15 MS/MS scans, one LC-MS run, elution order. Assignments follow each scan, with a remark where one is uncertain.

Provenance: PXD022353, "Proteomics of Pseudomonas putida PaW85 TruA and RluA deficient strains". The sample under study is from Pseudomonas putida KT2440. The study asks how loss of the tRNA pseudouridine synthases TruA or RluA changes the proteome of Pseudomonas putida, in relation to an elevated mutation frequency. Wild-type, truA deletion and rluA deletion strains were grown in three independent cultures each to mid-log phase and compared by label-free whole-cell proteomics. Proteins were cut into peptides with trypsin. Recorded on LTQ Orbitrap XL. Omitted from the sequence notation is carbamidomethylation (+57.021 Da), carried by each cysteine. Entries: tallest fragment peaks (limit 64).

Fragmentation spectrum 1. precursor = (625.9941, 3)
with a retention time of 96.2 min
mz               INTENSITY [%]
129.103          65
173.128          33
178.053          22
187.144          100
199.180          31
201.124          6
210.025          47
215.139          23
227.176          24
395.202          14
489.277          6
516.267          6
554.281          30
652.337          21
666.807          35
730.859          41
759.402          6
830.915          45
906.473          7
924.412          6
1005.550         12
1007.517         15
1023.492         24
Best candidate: TLSLKADDLEHYKGER via the M+1 peak
P(correct): 0.50
Also possible: TLSLKGEDLEHYKGER via the M+1 peak (confidence 0.40)
More than one peptide fits the precursor and some of the fragments.
Peak assignments for the leading candidate:
  489.277 y4
  652.337 y5
  395.202 y6(2+)
  516.267 y8(2+)
  666.807 y11(2+)
  730.859 y12(2+)
  830.915 y14(2+)
  554.281 y14(3+)
  215.139 b2
  187.144 a2
  173.128 LS-CO internal
  201.124 LS internal

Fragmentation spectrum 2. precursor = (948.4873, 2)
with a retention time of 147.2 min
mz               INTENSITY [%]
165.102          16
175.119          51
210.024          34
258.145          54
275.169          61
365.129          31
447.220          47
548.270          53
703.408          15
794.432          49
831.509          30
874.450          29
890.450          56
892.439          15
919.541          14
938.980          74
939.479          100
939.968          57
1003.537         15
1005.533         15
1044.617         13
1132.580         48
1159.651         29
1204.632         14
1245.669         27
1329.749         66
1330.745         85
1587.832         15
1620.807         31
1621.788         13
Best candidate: KAASYELELTQLTGDQK via the M+1 peak
P(correct): 0.90
Also possible: none
Mods: none; Matched intensity: 52%; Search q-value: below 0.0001; Protein's organism: Pseudomonas putida; Residues whose order the peaks leave open: K1-E6, T10-L12, G14-D15, Q16-K17
Peak assignments:
  275.169 y2
  447.220 y4
  548.270 y5
  890.450 y8
  1003.537 y9
  1132.580 y10
  1245.669 y11
  892.439 b8
  1005.533 b9
  1620.807 b15
  258.145 y2-NH3
  938.980 precursor-H2O(2+)
  939.479 precursor-NH3(2+)

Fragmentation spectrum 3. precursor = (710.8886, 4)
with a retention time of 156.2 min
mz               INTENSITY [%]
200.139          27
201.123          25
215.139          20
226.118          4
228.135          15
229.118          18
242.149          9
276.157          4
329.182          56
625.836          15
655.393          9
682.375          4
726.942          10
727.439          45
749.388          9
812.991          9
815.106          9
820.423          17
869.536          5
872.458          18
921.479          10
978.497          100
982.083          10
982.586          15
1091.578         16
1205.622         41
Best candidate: LQASMTMNPQLTAPIAKGDVIGKVEVK via the M+1 peak
P(correct): 0.40
Also possible: LQASMTMN[Deamidated]PQLTAPIAKGDVIGKVEVK (confidence 0.15)
Either deamidation, or the instrument picked a heavier isotope.
Peak assignments for the leading candidate:
  726.942 y14(2+)
  812.991 y16(2+)
  869.536 y17(2+)
  982.083 y19(2+)
  682.375 y26(4+)
  242.149 b2
  727.439 y14(2+) 13C
  982.586 y19(2+) 13C

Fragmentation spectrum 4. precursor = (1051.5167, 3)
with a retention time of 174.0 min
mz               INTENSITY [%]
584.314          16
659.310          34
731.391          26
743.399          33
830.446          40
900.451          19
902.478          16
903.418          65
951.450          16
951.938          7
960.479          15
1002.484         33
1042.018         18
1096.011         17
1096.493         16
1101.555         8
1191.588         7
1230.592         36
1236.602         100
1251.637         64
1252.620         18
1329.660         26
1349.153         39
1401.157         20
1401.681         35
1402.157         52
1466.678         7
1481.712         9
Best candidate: NRVDVFVGTGSFADEQTVEVVCPN[Deamidated]GVVEK
P(correct): 0.80
Also possible: none
Peak assignments:
  743.399 y7
  903.418 y8
  1002.484 y9
  1101.555 y10
  1230.592 y11
  1329.660 y12
  584.314 b5
  731.391 b6
  830.446 b7

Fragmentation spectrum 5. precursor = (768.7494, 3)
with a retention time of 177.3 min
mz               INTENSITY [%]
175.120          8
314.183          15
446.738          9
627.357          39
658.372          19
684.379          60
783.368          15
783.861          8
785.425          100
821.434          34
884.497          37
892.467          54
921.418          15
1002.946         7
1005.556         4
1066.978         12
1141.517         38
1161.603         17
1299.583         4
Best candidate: QLKPVCVLGFGGYVTGPGGVAAR via the M+1 peak
P(correct): 0.55
Also possible: QLKPVCVIGFGGYVTGPGGVAAR via the M+1 peak (confidence 0.20); ELKPVCVLGFGGYVTGPGGVAAR (confidence 0.10)
Peak assignments for the leading candidate:
  175.120 y1
  627.357 y7
  314.183 y7(2+)
  684.379 y8
  785.425 y9
  884.497 y10
  1161.603 y13

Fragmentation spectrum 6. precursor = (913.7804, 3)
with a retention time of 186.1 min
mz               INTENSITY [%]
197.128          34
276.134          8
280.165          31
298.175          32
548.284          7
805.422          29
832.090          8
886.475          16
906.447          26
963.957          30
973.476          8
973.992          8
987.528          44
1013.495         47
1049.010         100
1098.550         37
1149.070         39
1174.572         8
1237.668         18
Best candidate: DMPVTVAVDSN[Deamidated]GESVHITGPALWQSK
P(correct): 0.45
Also possible: DMPVTVAVDSN[Deamidated]GESVHITGPAIWQSK (confidence 0.45)
The sequence fits with Ile and with Leu.
Peak assignments for the leading candidate:
  548.284 y4
  886.475 y8
  987.528 y9
  1237.668 y11
  805.422 y15(2+)
  906.447 y17(2+)
  963.957 y18(2+)
  1013.495 y19(2+)
  1049.010 y20(2+)
  1098.550 y21(2+)
  1149.070 y22(2+)
  197.128 PV internal
  280.165 PVT-H2O internal
  298.175 PVT internal

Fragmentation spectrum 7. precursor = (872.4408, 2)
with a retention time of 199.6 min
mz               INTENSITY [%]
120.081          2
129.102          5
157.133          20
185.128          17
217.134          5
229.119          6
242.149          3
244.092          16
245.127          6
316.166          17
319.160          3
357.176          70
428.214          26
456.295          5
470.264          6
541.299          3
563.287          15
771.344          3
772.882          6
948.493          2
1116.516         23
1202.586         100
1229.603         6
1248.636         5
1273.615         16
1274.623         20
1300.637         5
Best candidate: LDQLAPGEWGIMIGDK via the M+1 peak
P(correct): 0.90
Also possible: none
Mods: none; Matched intensity: 79%; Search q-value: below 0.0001; Protein's organism: Pseudomonas putida; Residues whose order the peaks leave open: L1-D2, P6-I11, M12-I13, G14-K16
Peak assignments:
  319.160 y3
  563.287 y5
  1202.586 y11
  1273.615 y12
  229.119 b2
  357.176 b3
  470.264 b4
  541.299 b5
  129.102 y1-H2O
  157.133 LA-CO internal
  185.128 LA internal
  242.149 QL internal
  244.092 DQ internal
  428.214 DQLA internal
  1274.623 y12 13C

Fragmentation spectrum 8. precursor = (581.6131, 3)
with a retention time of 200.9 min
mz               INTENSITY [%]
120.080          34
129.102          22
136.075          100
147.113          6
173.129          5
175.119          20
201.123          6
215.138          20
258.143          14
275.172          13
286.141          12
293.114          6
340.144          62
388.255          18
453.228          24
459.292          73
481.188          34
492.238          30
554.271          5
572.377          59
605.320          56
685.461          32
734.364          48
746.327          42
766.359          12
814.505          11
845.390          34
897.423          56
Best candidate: HPDMPPAVYELMWR via the M+1 peak
P(correct): 0.99
Also possible: none
Mods: none; Matched intensity: 50%; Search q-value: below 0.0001; Protein's organism: Pseudomonas putida; Residues whose order the peaks leave open: H1-M4, P5-A7, M12-W13
Peak assignments:
  175.119 y1
  492.238 y3
  605.320 y4
  734.364 y5
  897.423 y6
  481.188 b4
  746.327 b7
  845.390 b8
  293.114 YE internal
  136.075 imm. Y

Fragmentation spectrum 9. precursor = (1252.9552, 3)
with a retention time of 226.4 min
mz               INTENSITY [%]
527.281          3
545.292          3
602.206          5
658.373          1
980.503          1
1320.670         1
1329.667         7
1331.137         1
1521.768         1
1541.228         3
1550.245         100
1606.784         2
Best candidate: VASSSLIPN[Deamidated]NDPTLLFTNAGMNQFKDCFLGAEKR
P(correct): 0.30
Also possible: VASSSLIPNN[Deamidated]DPTLLFTNAGMNQFKDCFLGAEKR (confidence 0.25)
Peak assignments for the leading candidate:
  980.503 y8
  1329.667 y23(2+)
  1550.245 y27(2+)
  1606.784 y28(2+)
  545.292 b6
  658.373 b7
  1320.670 y23-H2O(2+)
  1541.228 y27-H2O(2+)
  527.281 b6-H2O

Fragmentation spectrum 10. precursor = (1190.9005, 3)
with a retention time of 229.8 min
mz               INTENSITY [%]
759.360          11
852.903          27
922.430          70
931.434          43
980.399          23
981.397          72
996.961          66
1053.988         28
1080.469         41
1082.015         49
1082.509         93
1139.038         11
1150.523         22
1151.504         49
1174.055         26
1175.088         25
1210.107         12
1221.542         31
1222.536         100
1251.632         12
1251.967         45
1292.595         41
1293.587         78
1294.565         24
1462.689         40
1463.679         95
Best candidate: AAFEHAQAHQQLANWSAMLGLAAAVSEDDTMQR via the M+2 peak
P(correct): 0.90
Also possible: none
Mods: none; Matched intensity: 73%; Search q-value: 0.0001; Protein's organism: Pseudomonas putida; Residues whose order the peaks leave open: A1-N14, W15-A17, S26-R33
Peak assignments:
  981.397 y8
  1080.469 y9
  1151.504 y10
  1222.536 y11
  1293.587 y12
  1463.679 y14
  759.360 b14(2+)
  931.434 b17(2+)
  996.961 b18(2+)
  1082.015 b20(2+)
  1174.055 b22(2+)
  1462.689 y27-H2O(2+)
  922.430 b17-H2O(2+)
  1082.509 b20(2+) 13C

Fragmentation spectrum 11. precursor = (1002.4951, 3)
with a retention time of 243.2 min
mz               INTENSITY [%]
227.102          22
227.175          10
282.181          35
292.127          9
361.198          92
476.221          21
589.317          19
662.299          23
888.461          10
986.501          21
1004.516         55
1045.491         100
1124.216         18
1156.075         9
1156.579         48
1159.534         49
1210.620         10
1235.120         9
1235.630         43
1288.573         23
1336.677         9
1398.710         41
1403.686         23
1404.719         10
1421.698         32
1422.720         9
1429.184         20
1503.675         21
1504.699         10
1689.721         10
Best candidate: VTVVGEQVFATAIWSQENPETEIDWR via the M+1 peak
P(correct): 0.90
Also possible: none
Mods: none; Matched intensity: 48%; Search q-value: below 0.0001; Protein's organism: Pseudomonas putida; Residues whose order the peaks leave open: V1-I13, S15-Q16, P19-E22, W25-R26
Peak assignments:
  361.198 y2
  476.221 y3
  589.317 y4
  1045.491 y8
  1159.534 y9
  1288.573 y10
  1503.675 y12
  1689.721 y13
  282.181 b3-H2O
  227.102 PE internal

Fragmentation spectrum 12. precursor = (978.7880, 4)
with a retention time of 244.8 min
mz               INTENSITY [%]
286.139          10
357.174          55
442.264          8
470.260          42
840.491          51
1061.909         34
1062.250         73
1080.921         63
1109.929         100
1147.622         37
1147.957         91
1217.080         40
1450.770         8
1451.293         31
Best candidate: GLDALLSGPSVSALEEQAVKIDQKELQHLPVELVQR via the M+2 peak
P(correct): 0.30
Also possible: GLDALLSGPSVSALEEQAVKIDQKELQHLPVEVIQR via the M+2 peak (confidence 0.25)
More than one peptide fits the precursor and some of the fragments.
Peak assignments for the leading candidate:
  840.491 y7
  1450.770 y25(2+)
  1061.909 y28(3+)
  1080.921 y29(3+)
  1109.929 y30(3+)
  1147.622 y31(3+)
  286.139 b3
  357.174 b4
  470.260 b5
  442.264 a5
  1062.250 y28(3+) 13C
  1147.957 y31(3+) 13C

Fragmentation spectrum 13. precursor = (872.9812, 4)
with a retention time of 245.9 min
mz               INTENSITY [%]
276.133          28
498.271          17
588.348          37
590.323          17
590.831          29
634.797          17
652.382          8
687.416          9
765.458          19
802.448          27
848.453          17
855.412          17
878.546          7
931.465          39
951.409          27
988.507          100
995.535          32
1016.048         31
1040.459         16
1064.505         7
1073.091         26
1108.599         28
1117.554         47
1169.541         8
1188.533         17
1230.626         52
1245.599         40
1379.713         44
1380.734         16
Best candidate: LAAHLDVQFIAAEPGKLQQIILEGEDVSNVIR via the M+2 peak
P(correct): 0.85
Also possible: none
Mods: none; Matched intensity: 63%; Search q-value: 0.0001; Protein's organism: Pseudomonas putida; Residues whose order the peaks leave open: L1-Q8, A12-E13, P14-Q19, G24-E25, S28-R32
Peak assignments:
  588.348 y5
  687.416 y6
  802.448 y7
  988.507 y9
  1117.554 y10
  1230.626 y11
  848.453 b8
  995.535 b9
  498.271 b9(2+)
  1108.599 b10
  590.323 b11(2+)
  1379.713 b13
  1016.048 b19(2+)
  276.133 QF internal
  652.382 PGKLQQ internal

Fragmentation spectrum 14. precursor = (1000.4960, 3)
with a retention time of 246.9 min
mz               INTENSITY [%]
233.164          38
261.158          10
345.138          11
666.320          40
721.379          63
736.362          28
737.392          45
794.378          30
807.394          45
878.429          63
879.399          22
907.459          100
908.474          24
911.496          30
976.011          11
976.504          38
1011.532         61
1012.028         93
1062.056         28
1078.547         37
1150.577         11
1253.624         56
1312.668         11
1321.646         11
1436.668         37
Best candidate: FITVEANFWVNQLDGNGSVLQSEQFR via the M+1 peak
P(correct): 0.85
Also possible: none
Mods: none; Matched intensity: 31%; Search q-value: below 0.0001; Protein's organism: Pseudomonas putida; Residues whose order the peaks leave open: F1-I2, T3-N11, Q12-L13, D14-N16, G17-V19, S22-R26
Peak assignments:
  666.320 y5
  794.378 y6
  907.459 y7
  1150.577 y10
  1436.668 y13
  261.158 b2
  1321.646 b11
  233.164 a2
  345.138 QSE internal

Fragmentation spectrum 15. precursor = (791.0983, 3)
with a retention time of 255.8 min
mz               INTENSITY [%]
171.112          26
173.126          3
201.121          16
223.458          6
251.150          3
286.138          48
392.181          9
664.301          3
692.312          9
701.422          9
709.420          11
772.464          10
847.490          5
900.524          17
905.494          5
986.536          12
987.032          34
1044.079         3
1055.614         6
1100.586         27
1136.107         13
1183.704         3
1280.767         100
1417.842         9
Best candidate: VADLYDYLHPAVLQALNTVVR via the M+1 peak
P(correct): 0.70
Also possible: VADLYDYLHPAVLQAVQTVVR via the M+1 peak (confidence 0.25)
More than one peptide fits the precursor and some of the fragments.
Peak assignments for the leading candidate:
  701.422 y6
  772.464 y7
  900.524 y8
  1183.704 y11
  1280.767 y12
  709.420 y13(2+)
  847.490 y15(2+)
  986.536 y17(2+)
  1100.586 y19(2+)
  1136.107 y20(2+)
  171.112 b2
  286.138 b3
  173.126 TV-CO internal
  201.121 TV internal
  251.150 LH internal
  392.181 DLY internal
  987.032 y17(2+) 13C